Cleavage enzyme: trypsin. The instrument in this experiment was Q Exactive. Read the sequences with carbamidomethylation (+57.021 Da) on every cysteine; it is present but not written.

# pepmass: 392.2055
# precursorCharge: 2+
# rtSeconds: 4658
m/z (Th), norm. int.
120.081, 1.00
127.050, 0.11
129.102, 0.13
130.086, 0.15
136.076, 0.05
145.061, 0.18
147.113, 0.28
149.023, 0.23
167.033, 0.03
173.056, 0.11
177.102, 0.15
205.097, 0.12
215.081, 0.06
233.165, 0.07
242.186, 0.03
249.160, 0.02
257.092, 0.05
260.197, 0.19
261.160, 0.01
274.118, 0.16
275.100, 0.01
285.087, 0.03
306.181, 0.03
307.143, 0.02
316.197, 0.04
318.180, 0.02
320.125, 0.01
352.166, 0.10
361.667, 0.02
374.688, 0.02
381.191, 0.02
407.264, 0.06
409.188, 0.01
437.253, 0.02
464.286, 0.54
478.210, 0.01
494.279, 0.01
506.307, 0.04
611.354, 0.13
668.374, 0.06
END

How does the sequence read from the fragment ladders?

The 2+ precursor at m/z 392.2055 corresponds to a neutral mass of 782.396 Da.

The y ladder begins at 19.018 (water plus a proton) and is read from the C-terminus:
y1 147.113: +128.095 = K
y2 260.197: +113.084 = L/I
y3 407.264: +147.067 = F
y4 464.286: +57.022 = G
y5 611.354: +147.068 = F
y6 668.374: +57.020 = G
From the final y ion to the full peptide (MH+): 115.03 = D

b ladder, read from the N-terminal end, beginning with a proton (1.007):
b2 173.056: +172.049 = a mass that would fit D + G
b3 320.125: +147.069 = F

Result: DGFGFIK, 782.396 Da (calculated). Note that the steps do not separate L from I.

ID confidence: firm
Fragment annotation:
120.08 → imm(F)
464.29 → y4
147.11 → y1
260.20 → y2
145.06 → a2
130.09 → y1-NH3
177.10 → internal-GF-CO
611.35 → y5
129.10 → y1-H2O
205.10 → internal-GF
173.06 → b2
352.17 → internal-FGF
233.17 → internal-FI-CO
668.37 → y6
407.26 → y3
306.18 → y5++
242.19 → y2-H2O
318.18 → internal-GFI
261.16 → internal-FI
320.13 → b3
409.19 → internal-GFGF